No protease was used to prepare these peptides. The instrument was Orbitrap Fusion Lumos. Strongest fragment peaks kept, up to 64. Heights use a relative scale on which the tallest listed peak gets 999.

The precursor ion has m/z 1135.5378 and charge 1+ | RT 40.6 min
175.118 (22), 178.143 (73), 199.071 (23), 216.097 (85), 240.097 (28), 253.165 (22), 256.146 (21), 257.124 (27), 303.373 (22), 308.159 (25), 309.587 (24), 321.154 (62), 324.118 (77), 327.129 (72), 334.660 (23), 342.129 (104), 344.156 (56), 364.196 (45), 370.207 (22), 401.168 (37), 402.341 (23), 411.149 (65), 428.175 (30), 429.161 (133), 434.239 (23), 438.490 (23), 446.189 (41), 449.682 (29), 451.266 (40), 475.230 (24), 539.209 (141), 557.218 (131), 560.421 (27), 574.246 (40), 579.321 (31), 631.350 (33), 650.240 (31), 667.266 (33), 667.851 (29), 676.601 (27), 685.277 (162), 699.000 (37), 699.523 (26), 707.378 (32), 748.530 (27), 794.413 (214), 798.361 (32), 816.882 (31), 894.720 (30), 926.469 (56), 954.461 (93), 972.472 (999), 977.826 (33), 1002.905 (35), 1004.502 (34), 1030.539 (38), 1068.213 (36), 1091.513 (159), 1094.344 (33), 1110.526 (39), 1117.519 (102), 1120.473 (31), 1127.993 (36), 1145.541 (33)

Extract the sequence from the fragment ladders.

Precursor m/z 1135.5378 at 1+ works out to 1134.531 Da neutral mass.

Series: y; read from: C-terminus; start: water plus a proton (19.018):
y ion 451.266: +432.248 = residues left unassigned
y ion 579.321: +128.055 = Q
y ion 707.378: +128.057 = Q
y ion 794.413: +87.035 = S
Whole peptide (MH+) minus the last y ion: 341.12 = residues left unassigned

b series read N-terminus first; origin at a proton (1.007):
b ion 342.129: +341.122 = residues left unassigned
b ion 429.161: +87.032 = S
b ion 557.218: +128.057 = Q
b ion 685.277: +128.059 = Q
b ion 798.361: +113.084 = L/I
b ion 954.461: +156.100 = R
Beyond the last b ion, up to the whole peptide (MH+, less water): 163.07 = Y

Together the steps give [341.122]SQQLRY, with each open stretch written as its mass. Each L may be isoleucine.

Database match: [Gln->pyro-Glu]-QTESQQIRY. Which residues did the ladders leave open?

- [Gln->pyro-Glu]-QTE: calculated 341.122, observed 341.122
Peptide mass: 1134.531 Da (calculated).

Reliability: 0.99
Ions assigned: 342.129 -> b3+, 344.156 -> int SQQ, 370.207 -> int QQI, 401.168 -> a4+, 411.149 -> b4-H2O+, 429.161 -> b4+, 446.189 -> int TESQ, 451.266 -> y3+, 539.209 -> b5-H2O+, 557.218 -> b5+, 579.321 -> y4+, 667.266 -> b6-H2O+, 685.277 -> b6+, 707.378 -> y5+, 794.413 -> y6+, 798.361 -> b7+, 926.469 -> a8+, 954.461 -> b8+, 1117.519 -> parent-H2O+